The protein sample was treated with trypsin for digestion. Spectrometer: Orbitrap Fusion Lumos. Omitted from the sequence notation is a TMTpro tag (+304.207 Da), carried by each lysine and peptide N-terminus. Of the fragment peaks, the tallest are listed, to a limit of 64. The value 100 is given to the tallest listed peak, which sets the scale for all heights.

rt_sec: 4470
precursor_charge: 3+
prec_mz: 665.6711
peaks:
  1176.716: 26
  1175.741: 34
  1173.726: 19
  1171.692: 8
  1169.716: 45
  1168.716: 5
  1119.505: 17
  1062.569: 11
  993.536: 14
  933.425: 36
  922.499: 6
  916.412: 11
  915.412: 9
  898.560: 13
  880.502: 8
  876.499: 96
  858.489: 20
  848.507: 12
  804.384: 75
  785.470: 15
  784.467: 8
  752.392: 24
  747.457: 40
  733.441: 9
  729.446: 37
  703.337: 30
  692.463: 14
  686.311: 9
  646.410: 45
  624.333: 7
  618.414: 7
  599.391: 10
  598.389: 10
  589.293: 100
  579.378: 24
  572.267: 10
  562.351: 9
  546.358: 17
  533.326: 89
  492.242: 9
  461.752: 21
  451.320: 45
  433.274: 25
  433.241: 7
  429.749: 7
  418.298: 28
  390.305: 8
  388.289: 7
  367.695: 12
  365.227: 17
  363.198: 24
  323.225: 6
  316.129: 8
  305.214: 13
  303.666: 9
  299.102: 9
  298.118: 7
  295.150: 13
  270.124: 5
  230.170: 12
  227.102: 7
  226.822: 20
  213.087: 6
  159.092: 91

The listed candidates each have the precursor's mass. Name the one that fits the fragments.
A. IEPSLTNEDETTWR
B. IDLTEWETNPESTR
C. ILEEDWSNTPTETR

IDLTEWETNPESTR, listed as B.

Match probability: 0.99
Peak identities:
159.09	imm(W)
227.10	int PE
295.15	y5 2+
298.12	int EW-H2O
305.21	intact tag
316.13	int EW
363.20	y3
390.31	a1
418.30	b1
492.24	y4
533.33	b2
572.27	y5-NH3
589.29	y5
618.41	a3
646.41	b3
686.31	y6-NH3
703.34	y6
729.45	b4-H2O
747.46	b4
804.38	y7
848.51	a5
858.49	b5-H2O
876.50	b5
915.41	y8-H2O
916.41	y8-H2O 13C
933.43	y8
1062.57	b6
1119.51	y9
Probably co-isolated: M(ox)ATQIGAFYLQK [z=3] - y1 451.32, y2 579.38, b3 624.33, y3 692.46, b4 752.39, b6 922.50, b7 993.54